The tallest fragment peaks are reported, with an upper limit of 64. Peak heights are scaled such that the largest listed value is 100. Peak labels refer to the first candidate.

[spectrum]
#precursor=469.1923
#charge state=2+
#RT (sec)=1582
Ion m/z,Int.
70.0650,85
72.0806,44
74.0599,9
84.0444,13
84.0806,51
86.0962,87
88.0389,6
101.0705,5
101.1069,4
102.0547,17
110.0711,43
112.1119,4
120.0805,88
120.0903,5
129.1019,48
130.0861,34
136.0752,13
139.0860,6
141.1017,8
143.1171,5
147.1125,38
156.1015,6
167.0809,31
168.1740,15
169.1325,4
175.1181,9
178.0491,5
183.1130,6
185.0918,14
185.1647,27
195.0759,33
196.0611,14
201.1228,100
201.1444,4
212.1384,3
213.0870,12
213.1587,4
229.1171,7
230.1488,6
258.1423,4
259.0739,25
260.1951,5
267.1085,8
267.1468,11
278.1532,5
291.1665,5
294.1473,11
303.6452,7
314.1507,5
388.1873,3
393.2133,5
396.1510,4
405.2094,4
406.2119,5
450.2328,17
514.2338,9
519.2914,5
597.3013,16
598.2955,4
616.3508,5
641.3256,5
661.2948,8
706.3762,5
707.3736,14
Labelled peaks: 147.1125 y1 | 294.1473 y2 | 514.2338 y4 | 661.2948 y5 | 129.1019 y1-H2O | 130.0861 y1-NH3 | 230.1488 y2-CH4SO | 393.2133 y3-CH4SO | 450.2328 y4-CH4SO | 597.3013 y5-CH4SO | 213.0870 b2-CH4SO | 259.0739 b2-H2O | 102.0547 a1 | 396.1510 a3 | 84.0444 imm E-H2O | 84.0806 imm K-NH3 | 101.1069 imm K | 120.0805 imm F | 136.0752 imm Y
Rank 1: EM[Oxidation]FGYM[Oxidation]K
ID confidence: 99%
Modifications: oxidation on M2 and oxidation on M6
Formula: C41H60N8O13S2
Monoisotopic mass: 936.3721 Da
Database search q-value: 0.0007
Neutral mass: 936.370 Da
Order taken from the database: E1-M2, G4-Y5

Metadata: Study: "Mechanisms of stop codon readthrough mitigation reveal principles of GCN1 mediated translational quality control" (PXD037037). The study's record names Caenorhabditis elegans and Homo sapiens. Enzyme used for proteolysis: trypsin. MS/MS on Q Exactive HF, fragmentation by HCD.